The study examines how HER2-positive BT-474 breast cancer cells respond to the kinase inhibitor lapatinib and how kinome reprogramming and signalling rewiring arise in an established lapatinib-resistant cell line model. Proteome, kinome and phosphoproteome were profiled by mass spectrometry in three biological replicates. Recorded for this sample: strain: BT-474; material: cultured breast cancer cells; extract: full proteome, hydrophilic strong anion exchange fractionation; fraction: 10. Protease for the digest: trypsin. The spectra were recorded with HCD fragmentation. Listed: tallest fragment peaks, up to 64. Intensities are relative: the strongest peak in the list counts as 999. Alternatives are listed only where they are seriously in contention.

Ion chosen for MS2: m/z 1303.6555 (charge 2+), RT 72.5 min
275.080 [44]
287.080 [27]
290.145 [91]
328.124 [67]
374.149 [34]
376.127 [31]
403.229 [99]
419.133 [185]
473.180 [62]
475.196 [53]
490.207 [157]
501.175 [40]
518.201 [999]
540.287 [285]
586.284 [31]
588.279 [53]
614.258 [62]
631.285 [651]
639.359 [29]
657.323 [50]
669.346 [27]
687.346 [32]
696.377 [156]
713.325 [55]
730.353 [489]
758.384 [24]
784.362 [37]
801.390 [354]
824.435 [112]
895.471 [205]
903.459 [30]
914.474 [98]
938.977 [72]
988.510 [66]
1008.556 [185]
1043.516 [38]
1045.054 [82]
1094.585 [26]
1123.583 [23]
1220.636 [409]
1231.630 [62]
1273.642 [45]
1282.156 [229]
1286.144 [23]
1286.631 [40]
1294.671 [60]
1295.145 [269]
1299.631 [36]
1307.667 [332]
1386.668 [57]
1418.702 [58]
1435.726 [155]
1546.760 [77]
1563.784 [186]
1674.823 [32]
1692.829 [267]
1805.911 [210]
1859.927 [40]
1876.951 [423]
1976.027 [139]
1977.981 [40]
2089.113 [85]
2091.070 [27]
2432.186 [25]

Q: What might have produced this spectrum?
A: (+43.01)-TC(+57.02)NVLVALEQQSPDIAQGVHLDR
Probability: 0.99

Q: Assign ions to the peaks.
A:
275.080: internal-C(+57.02)N
287.080: b2-H2O
290.145: y2
374.149: internal-C(+57.02)NV
403.229: y3
419.133: b3
490.207: a4
501.175: b4-NH3
518.201: b4
540.287: y4
614.258: b5-NH3
631.285: b5
639.359: y5
696.377: y6
713.325: b6-NH3
730.353: b6
784.362: b7-NH3
801.390: b7
824.435: y7
895.471: y8
903.459: y16++
914.474: b8
938.977: y17++
988.510: y18++
1008.556: y9
1043.516: b9
1045.054: y19++
1094.585: y20++
1123.583: y10
1220.636: y11
1231.630: y22++
1295.145: p-NH3++
1299.631: b11
1307.667: y12
1386.668: b12
1418.702: y13-NH3
1435.726: y13
1546.760: y14-NH3
1563.784: y14
1674.823: y15-H2O
1692.829: y15
1805.911: y16
1859.927: y17-NH3
1876.951: y17
1976.027: y18
2089.113: y19
2432.186: b22